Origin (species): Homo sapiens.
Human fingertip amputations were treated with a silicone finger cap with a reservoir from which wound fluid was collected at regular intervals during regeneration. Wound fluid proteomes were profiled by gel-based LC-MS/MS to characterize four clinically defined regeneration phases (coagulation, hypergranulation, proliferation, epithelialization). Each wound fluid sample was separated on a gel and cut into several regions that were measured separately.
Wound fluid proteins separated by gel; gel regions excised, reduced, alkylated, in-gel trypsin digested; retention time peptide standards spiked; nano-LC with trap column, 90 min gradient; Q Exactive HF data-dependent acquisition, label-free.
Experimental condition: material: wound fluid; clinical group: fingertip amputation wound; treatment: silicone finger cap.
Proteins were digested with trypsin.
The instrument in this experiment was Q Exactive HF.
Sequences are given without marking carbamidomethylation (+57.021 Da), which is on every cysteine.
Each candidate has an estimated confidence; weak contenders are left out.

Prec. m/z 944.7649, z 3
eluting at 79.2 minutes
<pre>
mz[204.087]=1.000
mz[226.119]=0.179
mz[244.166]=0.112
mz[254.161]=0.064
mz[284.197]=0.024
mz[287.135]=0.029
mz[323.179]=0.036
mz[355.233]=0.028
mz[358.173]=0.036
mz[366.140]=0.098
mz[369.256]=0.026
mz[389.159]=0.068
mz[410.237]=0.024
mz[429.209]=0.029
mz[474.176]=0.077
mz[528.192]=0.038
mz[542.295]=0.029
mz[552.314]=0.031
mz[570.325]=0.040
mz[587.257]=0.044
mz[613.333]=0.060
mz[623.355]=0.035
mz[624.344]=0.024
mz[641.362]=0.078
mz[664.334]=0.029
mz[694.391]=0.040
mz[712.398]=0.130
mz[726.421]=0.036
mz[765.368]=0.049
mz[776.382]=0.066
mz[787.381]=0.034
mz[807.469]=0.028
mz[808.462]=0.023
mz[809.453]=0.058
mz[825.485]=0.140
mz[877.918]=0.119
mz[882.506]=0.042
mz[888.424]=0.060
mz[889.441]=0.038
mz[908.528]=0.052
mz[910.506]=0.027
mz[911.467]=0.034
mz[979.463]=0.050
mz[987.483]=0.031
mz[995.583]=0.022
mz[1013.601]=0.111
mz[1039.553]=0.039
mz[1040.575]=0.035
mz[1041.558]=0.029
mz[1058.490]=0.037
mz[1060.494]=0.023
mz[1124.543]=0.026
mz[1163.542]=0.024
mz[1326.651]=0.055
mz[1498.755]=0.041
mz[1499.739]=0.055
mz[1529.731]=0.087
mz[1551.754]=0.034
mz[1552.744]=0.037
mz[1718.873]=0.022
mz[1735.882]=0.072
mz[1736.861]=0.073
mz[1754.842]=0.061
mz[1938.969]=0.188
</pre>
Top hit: ALPQPQN[+1095.3966]VTSLLGCTH with an M+1 precursor (90%)
Elemental formula: C116H191N25O54S; Explained intensity: 46%; Bonds covered: 7 of 15; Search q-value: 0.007; Protein match: Hemopexin (HPX, P02790); Residues: 447-462; Precursor neutral mass: 2831.273 Da (M+1 peak); Order not shown by the fragments: A1-L2, P3-Q4, P5-N7, S10-L11, G13-H16
Matched peaks: 204.087 [ox HexNAc]; 1938.969 [Y1]; 226.119 [internal PQ]; 366.140 [ox HexHexNAc]; 474.176 [y4]; 1735.882 [Y0]; 776.382 [y14^2+]; 888.424 [y8]; 1326.651 [y12]; 587.257 [y5]; 528.192 [ox Hex2HexNAc]; 1551.754 [y14]; 787.381 [y7]; 987.483 [y9]; 284.197 [internal LLG]; 410.237 [b4]